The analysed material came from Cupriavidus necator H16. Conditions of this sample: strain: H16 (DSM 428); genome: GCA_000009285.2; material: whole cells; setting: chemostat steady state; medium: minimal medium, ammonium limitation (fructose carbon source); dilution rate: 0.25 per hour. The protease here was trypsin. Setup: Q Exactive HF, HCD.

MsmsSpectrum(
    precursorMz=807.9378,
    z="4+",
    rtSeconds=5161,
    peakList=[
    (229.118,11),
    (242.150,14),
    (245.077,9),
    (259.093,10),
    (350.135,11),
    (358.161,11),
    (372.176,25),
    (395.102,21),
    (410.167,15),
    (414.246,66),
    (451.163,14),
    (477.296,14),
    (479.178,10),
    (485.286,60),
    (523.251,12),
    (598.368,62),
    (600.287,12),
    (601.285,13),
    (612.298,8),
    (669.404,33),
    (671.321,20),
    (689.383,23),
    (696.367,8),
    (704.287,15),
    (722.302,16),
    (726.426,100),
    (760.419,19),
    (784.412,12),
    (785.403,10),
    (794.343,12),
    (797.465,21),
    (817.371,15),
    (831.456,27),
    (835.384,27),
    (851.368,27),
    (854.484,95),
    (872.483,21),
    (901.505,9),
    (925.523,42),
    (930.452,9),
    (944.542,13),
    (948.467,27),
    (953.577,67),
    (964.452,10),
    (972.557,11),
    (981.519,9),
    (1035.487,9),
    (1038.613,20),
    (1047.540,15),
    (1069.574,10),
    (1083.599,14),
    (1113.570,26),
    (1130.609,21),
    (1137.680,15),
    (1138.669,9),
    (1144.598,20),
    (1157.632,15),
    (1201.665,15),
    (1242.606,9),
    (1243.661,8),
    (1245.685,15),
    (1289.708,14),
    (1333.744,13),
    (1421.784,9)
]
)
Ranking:
  AYDEATALLVGDALQTQAFIVLAGAGAIAPAAR	0.99
Modifications: none; Formula: C145H234N38O45; Mass error: +0.9 ppm; Share of listed intensity explained: 50%; Bond coverage: 16 of 32; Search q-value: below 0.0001; From protein: Geranyl transferase (ispA, Q0K859); Protein positions: 105-137; Protein's organism: Cupriavidus necator; Order not shown by the fragments: A1-D3, A5-A7, G11-I20, P30-R33
Matched peaks:
- 242.150: internal-LQ
- 245.077: internal-DE
- 350.135: b3
- 414.246: y4
- 479.178: b4
- 485.286: y5
- 598.368: y6
- 669.404: y7
- 704.287: b7-H2O
- 722.302: b7
- 726.426: y8
- 797.465: y9
- 817.371: b8-H2O
- 835.384: b8
- 854.484: y10
- 925.523: y11
- 930.452: b9-H2O
- 948.467: b9
- 1038.613: y12
- 1047.540: b10
- 1137.680: y13